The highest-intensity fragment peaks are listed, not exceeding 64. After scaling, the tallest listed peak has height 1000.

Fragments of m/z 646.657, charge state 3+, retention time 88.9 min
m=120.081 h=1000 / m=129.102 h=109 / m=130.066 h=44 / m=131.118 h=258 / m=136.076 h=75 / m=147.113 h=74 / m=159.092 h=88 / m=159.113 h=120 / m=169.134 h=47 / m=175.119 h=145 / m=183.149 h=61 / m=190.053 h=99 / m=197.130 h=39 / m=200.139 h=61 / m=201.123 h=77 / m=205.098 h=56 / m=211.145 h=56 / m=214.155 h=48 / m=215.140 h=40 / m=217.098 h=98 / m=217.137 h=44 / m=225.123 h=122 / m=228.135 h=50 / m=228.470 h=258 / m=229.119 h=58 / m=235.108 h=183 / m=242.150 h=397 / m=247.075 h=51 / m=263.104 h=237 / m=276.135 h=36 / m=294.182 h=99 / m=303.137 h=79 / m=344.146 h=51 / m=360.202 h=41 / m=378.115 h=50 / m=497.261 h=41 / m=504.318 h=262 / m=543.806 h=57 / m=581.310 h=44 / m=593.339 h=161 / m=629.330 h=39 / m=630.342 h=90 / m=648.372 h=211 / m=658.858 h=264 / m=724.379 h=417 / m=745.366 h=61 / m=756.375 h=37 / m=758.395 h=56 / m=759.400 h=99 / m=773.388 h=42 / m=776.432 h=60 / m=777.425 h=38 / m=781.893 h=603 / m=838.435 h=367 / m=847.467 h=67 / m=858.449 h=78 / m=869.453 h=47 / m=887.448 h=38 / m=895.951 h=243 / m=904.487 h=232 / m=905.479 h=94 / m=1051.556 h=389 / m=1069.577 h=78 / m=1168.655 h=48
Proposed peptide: FDIDMMVSLLRQENAR
Certainty: almost certain
Other contenders: none found
Mods: none
Molecular formula: C82H136N24O26S2
Calculated monoisotopic mass: 1936.9499 Da
Intensity explained: 49%
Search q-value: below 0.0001
Organism: Homo sapiens
Precursor neutral mass: 1936.949 Da
Annotated peaks: 175.12: y1 | 360.20: y3 | 543.81: y9²⁺ | 593.34: y10²⁺ | 658.86: y11²⁺ | 724.38: y12²⁺ | 781.89: y13²⁺ | 838.44: y14²⁺ | 895.95: y15²⁺ | 263.10: b2 | 756.38: y6-NH3 | 869.45: y7-NH3 | 1069.58: y9-NH3 | 1168.66: y10-NH3 | 235.11: a2 | 201.12: internal-SL | 229.12: internal-DI | 247.08: internal-DM | 344.15: internal-DID | 378.12: internal-DMM | 120.08: immonium F

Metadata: This one is from Homo sapiens. Conditions of this sample: strain: HEK-293T; material: nuclear extract; extract: mNeonGreen-Trap immunoprecipitation. Peptides were generated by digestion with trypsin. Which instrument and fragmentation? Orbitrap Exploris 480 and HCD.